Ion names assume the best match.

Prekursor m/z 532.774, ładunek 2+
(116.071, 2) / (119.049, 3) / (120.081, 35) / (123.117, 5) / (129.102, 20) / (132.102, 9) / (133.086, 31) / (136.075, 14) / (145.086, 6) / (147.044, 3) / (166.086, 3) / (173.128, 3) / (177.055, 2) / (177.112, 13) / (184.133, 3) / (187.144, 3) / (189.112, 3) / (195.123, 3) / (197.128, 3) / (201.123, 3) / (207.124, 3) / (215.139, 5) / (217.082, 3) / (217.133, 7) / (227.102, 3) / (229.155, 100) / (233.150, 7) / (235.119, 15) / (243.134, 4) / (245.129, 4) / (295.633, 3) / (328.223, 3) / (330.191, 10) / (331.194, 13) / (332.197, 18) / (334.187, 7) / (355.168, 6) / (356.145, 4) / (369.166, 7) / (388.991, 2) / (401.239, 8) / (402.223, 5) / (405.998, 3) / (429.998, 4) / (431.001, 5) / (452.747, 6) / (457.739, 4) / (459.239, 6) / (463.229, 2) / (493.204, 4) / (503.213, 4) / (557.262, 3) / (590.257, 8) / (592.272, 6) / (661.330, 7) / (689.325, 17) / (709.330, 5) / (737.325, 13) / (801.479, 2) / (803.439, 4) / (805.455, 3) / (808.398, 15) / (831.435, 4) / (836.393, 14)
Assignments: y1 (132.10); y2 (229.16); y3 (328.22); y8^2+ (459.24); b2 (245.13); b4 (503.21); b6 (737.33); b6^2+ (369.17); b7 (836.39); a2 (217.13); a6 (709.33); a7 (808.40); internal-PHV (334.19); internal-PEE (356.15); internal-EPHV (463.23); internal-EEPH (493.20); internal-PEEPH (590.26); internal-PEEPHV (689.33); imm(F) (120.08)
Sequence: FPEEPHVPL (0.99)
Modified residues: none; Bonds covered: 6 of 8; Protein: 5'(3')-deoxyribonucleotidase, cytosolic type (NT5C, Q8TCD5); Residues: 30-38; Species: Homo sapiens; Precursor neutral mass: 1063.533 Da; Order taken from the database: P5-H6

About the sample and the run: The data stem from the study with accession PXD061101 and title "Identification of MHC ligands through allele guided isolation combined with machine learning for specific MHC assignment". The sample was taken from Homo sapiens. Enzyme field: none; sample not digested. Peptides were fragmented with HCD and the spectra were recorded on Q Exactive.